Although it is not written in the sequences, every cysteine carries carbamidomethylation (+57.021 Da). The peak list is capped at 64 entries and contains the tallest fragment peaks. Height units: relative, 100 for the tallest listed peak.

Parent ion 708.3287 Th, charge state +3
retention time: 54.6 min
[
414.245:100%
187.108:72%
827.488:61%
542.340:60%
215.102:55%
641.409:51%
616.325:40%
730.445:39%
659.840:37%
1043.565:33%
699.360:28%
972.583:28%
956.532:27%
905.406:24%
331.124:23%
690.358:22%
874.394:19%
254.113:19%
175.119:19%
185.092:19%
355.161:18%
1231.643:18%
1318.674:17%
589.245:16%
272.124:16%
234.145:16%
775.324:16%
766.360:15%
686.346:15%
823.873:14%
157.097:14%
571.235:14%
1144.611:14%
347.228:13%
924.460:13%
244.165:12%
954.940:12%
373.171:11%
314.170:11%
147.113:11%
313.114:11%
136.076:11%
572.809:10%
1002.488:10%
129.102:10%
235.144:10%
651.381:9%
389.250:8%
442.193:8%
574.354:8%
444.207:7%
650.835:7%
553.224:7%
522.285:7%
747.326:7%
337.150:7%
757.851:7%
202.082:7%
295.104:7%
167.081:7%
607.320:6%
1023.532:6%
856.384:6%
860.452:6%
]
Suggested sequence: DVVYDCPNHVFMEQK[GG]K, probability 0.98
Chemical formula: C92H139N25O29S2; Calculated monoisotopic mass: 2121.9612 Da; Error: +1.4 ppm; Matched intensity: 23%; Protein: Cyp51F1 (CYP51, A0A0F6RA04); Residues: 137-152; Organism: Phaffia rhodozyma; Measured neutral mass: 2121.964 Da; Stretches of unproven order: D1-V2, P7-H9, F11-Q14
Fragment annotation:
[
414.245:100% = n/a
187.108:72% = a2
827.488:61% = n/a
542.340:60% = n/a
215.102:55% = b2
641.409:51% = n/a
616.325:40% = n/a
730.445:39% = n/a
659.840:37% = n/a
1043.565:33% = n/a
699.360:28% = n/a
972.583:28% = n/a
956.532:27% = n/a
905.406:24% = y13++
331.124:23% = n/a
690.358:22% = n/a
874.394:19% = n/a
254.113:19% = n/a
175.119:19% = n/a
185.092:19% = n/a
355.161:18% = n/a
1231.643:18% = n/a
1318.674:17% = n/a
589.245:16% = n/a
272.124:16% = n/a
234.145:16% = n/a
775.324:16% = n/a
766.360:15% = y11++
686.346:15% = y10++
823.873:14% = y12++
157.097:14% = n/a
571.235:14% = n/a
1144.611:14% = n/a
347.228:13% = n/a
924.460:13% = y6
244.165:12% = n/a
954.940:12% = y14++
373.171:11% = n/a
314.170:11% = b3
147.113:11% = y1
313.114:11% = n/a
136.076:11% = immonium Y
572.809:10% = n/a
1002.488:10% = n/a
129.102:10% = y1-H2O
235.144:10% = n/a
651.381:9% = n/a
389.250:8% = y2
442.193:8% = n/a
574.354:8% = n/a
444.207:7% = n/a
650.835:7% = n/a
553.224:7% = n/a
522.285:7% = n/a
747.326:7% = n/a
337.150:7% = n/a
757.851:7% = y11-NH3++
202.082:7% = n/a
295.104:7% = n/a
167.081:7% = n/a
607.320:6% = n/a
1023.532:6% = y7
856.384:6% = n/a
860.452:6% = n/a
]

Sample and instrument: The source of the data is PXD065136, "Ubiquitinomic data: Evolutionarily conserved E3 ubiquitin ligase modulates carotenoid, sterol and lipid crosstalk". The origin of the sample is Phaffia rhodozyma. Conditions of this sample: strain: CBS 6938; material: cells; time: 12 h culture; extract: K-ε-GG ubiquitin remnant peptide enrichment. Protease for the digest: trypsin. Spectra from Q Exactive HF-X, fragmentation method HCD.